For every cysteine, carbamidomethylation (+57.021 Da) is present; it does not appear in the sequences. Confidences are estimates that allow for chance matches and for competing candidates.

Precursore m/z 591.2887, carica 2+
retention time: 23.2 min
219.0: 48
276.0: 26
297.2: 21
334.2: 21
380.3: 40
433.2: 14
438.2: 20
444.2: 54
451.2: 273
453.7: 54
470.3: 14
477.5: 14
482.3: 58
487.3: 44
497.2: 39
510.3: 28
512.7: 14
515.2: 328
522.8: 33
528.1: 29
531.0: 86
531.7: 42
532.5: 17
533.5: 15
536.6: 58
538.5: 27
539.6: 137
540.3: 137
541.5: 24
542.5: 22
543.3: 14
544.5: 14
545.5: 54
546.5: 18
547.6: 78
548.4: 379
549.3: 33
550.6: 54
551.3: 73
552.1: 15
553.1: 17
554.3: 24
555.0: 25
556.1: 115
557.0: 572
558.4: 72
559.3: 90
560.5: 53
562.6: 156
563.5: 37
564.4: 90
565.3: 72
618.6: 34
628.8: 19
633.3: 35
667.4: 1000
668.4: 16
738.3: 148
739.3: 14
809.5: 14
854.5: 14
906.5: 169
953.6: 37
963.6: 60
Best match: M[Oxidation]AGPAAPPGGSPR
Assignment confidence: high
Molecular formula: C49H80N16O16S
Share of listed intensity explained: 38%
Backbone bonds with an ion: 4 of 12
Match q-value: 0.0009
From protein: Voltage-dependent P/Q-type calcium channel subunit alpha-1A (Cacna1a, P97445)
Precursor neutral mass: 1180.563 Da
Peaks accounted for:
219.0: 48 b2
276.0: 26 b3
297.2: 21 ?
334.2: 21 y7++
380.3: 40 ?
433.2: 14 ?
438.2: 20 ?
444.2: 54 b5
451.2: 273 ?
453.7: 54 y10++
470.3: 14 ?
477.5: 14 ?
482.3: 58 y11++
487.3: 44 ?
497.2: 39 b6-H2O
510.3: 28 ?
512.7: 14 ?
515.2: 328 b6
522.8: 33 ?
528.1: 29 ?
531.0: 86 ?
531.7: 42 ?
532.5: 17 ?
533.5: 15 ?
536.6: 58 ?
538.5: 27 ?
539.6: 137 ?
540.3: 137 ?
541.5: 24 ?
542.5: 22 ?
543.3: 14 ?
544.5: 14 ?
545.5: 54 ?
546.5: 18 ?
547.6: 78 ?
548.4: 379 ?
549.3: 33 ?
550.6: 54 ?
551.3: 73 ?
552.1: 15 ?
553.1: 17 ?
554.3: 24 ?
555.0: 25 ?
556.1: 115 ?
557.0: 572 ?
558.4: 72 ?
559.3: 90 ?
560.5: 53 ?
562.6: 156 ?
563.5: 37 ?
564.4: 90 ?
565.3: 72 ?
618.6: 34 ?
628.8: 19 ?
633.3: 35 ?
667.4: 1000 y7
668.4: 16 y7 M+1
738.3: 148 y8
739.3: 14 y8 M+1
809.5: 14 ?
854.5: 14 ?
906.5: 169 y10
953.6: 37 ?
963.6: 60 y11

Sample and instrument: The study covers Mus musculus and Rattus norvegicus. Brain or neuron membrane fractions solubilized in CL-91, affinity-purified, run briefly on SDS-PAGE, lanes cut in two sections, in-gel trypsin digest; nanoLC C18, acetic acid/acetonitrile gradient, Orbitrap Elite (CID top10) or Q Exactive HF-X (HCD top25), positive mode. The sample: material: brain membrane fraction; treatment: affinity purification with anti-NXPH3; method: Orbitrap Elite, CID top10. Cleavage enzyme: trypsin. Precursors were fragmented using CID. Fragment tolerance: 0.5 m/z.